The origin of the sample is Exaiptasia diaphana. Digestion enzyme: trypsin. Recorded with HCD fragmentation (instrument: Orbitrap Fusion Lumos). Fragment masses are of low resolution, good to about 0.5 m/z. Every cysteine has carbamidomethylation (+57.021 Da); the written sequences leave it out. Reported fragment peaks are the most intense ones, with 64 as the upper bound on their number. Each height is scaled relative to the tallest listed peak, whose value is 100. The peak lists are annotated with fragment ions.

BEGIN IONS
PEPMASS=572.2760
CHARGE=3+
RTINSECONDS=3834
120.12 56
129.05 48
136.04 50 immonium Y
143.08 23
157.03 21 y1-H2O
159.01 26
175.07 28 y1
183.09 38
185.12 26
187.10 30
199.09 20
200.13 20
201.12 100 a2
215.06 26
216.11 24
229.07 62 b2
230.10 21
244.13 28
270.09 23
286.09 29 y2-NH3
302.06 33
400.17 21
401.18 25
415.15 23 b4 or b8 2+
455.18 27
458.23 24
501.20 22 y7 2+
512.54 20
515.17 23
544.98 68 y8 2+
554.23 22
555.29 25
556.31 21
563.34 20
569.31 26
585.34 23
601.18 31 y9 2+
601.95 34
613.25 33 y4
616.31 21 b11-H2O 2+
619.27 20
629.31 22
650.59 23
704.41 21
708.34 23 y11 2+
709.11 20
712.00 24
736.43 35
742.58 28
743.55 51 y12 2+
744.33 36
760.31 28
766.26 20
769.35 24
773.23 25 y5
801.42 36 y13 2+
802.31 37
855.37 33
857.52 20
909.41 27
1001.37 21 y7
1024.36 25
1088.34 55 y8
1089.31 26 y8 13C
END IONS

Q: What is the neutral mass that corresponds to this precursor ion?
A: Taking the proton mass 1.00728 off the m/z and then multiplying by 3 gives 1713.806 Da.

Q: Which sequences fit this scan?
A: LDADVISDICM[Oxidation]YKR, very strong, 99%

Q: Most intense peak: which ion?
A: That's a2 at m/z 201.12, in other words the first 2 residues (LD), charge 1+, minus CO.

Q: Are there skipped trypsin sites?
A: The number of missed sites is 1: after K13.

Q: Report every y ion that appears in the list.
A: y1, y4, y5, y7, y8, y9, y11, y12 and y13.